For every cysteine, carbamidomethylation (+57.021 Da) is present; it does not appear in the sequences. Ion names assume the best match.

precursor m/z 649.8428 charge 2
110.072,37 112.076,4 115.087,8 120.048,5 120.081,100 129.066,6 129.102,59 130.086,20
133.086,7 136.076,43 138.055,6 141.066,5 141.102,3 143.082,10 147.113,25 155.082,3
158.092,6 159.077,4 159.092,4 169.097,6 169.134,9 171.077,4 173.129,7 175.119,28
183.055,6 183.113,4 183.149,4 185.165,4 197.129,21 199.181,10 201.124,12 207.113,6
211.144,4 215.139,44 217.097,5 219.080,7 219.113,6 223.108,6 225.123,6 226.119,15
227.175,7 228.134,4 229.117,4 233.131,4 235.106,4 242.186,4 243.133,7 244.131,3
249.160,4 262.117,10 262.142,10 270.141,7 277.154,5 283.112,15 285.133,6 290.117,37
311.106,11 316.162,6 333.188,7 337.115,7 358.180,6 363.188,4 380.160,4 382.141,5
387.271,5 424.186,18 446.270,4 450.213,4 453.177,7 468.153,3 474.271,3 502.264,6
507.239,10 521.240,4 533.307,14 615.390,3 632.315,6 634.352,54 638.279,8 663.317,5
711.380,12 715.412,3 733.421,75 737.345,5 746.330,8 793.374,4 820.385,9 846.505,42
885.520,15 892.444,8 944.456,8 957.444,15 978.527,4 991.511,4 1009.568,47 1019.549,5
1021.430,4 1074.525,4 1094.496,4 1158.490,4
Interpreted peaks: y1 175.12, y3 333.19, y4 446.27, y5 533.31, y6 634.35, y7 733.42, y8 846.51, y9 1009.57, b2 143.08, b3 290.12, b4 453.18, y1-NH3 158.09, y3-NH3 316.16, y7-H2O 715.41, b3-CH4SO 226.12, b5-CH4SO 502.26, a2 115.09, internal AM[Oxidation]Y 382.14, immonium Y 136.08
Potential peptides:
* AAM[Oxidation]YLVTSLASR	99%
Modifications: oxidation on M3
Formula: C56H95N15O18S
Error: +0.8 ppm
Measured neutral mass: 1297.671 Da
Cleavage: one end was not made by the enzyme
Residues the ladder does not order: A10-S11

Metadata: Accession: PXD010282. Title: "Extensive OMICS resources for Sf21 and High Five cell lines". Species listed for the study: Spodoptera frugiperda and Trichoplusia ni. Sample details: strain: Sf21; material: cells; extract: tryptic peptides, high pH reversed-phase prefractionated; method: MaxQuant Andromeda peak list, HCD FTMS. The proteins underwent trypsin digestion. The peak lists were processed by MaxQuant, which moves fragments of known charge to their 1+ m/z.